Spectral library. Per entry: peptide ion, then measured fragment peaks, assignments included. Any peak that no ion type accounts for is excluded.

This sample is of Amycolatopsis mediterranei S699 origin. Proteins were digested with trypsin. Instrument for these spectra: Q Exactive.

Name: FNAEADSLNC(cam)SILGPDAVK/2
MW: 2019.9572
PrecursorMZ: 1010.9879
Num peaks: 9
262.118 849 b2
333.156 260 b3
529.295 206 y5
586.318 999 y6
699.403 718 y7
899.516 202 y9
1059.546 229 y10
1173.579 571 y11
1488.732 250 y14
Chance of being right: 99%